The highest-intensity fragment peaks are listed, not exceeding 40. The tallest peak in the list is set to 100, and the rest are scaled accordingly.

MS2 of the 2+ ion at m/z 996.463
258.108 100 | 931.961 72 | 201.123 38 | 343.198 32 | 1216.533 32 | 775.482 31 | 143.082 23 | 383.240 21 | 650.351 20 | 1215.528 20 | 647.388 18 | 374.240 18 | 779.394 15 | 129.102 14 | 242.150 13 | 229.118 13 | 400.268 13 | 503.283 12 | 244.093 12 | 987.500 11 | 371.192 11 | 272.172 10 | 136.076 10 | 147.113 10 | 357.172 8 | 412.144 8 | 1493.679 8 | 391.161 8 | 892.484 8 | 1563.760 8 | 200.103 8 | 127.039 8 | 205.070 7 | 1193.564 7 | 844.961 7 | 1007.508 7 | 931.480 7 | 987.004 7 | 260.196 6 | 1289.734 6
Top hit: AADIQANDADDIEFENIK
Chance of being right: 0.99
Runners-up: -
Calculated mass: 1990.9120 Da
Peptide ends: one end was not made by the enzyme
Order not fixed by the main ion series: A6-D8, A9-D10
Assignments:
258.108 100 = b3 | 931.961 72 = ? | 201.123 38 = ? | 343.198 32 = a4 | 1216.533 32 = ? | 775.482 31 = ? | 143.082 23 = b2 | 383.240 21 = ? | 650.351 20 = y5 | 1215.528 20 = ? | 647.388 18 = ? | 374.240 18 = y3 | 779.394 15 = y6 | 129.102 14 = y1-H2O | 242.150 13 = ? | 229.118 13 = ? | 400.268 13 = ? | 503.283 12 = y4 | 244.093 12 = ? | 987.500 11 = ? | 371.192 11 = b4 | 272.172 10 = ? | 136.076 10 = ? | 147.113 10 = y1 | 357.172 8 = ? | 412.144 8 = ? | 1493.679 8 = y13 | 391.161 8 = FEN internal | 892.484 8 = y7 | 1563.760 8 = ? | 200.103 8 = ? | 127.039 8 = ? | 205.070 7 = ? | 1193.564 7 = y10 | 844.961 7 = ? | 1007.508 7 = y8 | 931.480 7 = ? | 987.004 7 = ? | 260.196 6 = y2 | 1289.734 6 = ?

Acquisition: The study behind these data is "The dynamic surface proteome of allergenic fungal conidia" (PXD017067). Enzymatic digestion was performed using trypsin. Analysis was carried out on Q Exactive.